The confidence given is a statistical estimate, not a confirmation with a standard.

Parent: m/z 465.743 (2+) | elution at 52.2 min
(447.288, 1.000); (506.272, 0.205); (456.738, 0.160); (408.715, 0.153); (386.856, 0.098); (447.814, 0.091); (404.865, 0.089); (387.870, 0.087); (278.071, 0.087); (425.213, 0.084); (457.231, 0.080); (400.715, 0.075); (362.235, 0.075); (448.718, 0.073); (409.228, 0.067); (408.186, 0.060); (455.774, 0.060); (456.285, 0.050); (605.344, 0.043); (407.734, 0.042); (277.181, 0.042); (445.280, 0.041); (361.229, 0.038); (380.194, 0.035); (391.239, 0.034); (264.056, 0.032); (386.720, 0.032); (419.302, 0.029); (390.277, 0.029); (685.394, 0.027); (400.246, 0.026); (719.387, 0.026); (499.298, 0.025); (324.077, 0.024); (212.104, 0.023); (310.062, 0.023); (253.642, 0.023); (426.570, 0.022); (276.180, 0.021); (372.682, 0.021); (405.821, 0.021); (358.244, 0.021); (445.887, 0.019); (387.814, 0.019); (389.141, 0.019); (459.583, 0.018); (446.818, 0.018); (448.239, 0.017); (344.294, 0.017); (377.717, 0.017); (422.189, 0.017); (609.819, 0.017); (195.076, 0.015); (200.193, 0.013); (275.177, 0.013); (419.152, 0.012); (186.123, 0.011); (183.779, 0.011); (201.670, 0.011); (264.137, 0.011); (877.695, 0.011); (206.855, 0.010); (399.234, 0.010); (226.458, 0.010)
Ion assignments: 506.272 -> y4; 253.642 -> y4(2+); 605.344 -> y5; 719.387 -> y6; 408.715 -> y7(2+); 212.104 -> b2; 425.213 -> b4; 195.076 -> b2-17; 408.186 -> b4-17; 456.738 -> prec-18(2+); 457.231 -> prec-17(2+)
Match: NPNVPAYR
Probability correct: 95%
Formula: C41H63N13O12
Calculated monoisotopic mass: 929.4719 Da
Explained intensity: 24%
Bonds covered: 4 of 7
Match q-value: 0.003
From protein: 2-(3-amino-3-carboxypropyl)histidine synthase subunit 1 (DPH1, Q9BZG8)
Position in protein: 243-250
Organism: Homo sapiens
Observed mass: 929.471 Da

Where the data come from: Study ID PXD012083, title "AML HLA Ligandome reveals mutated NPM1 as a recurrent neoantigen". The sample was sourced from Homo sapiens. Sample details: material: peripheral blood mononuclear cells; clinical group: acute myeloid leukemia; extract: HLA-bound peptides (immunoprecipitation). Enzyme: none (no digestion step). Tandem mass spectra were obtained by CID.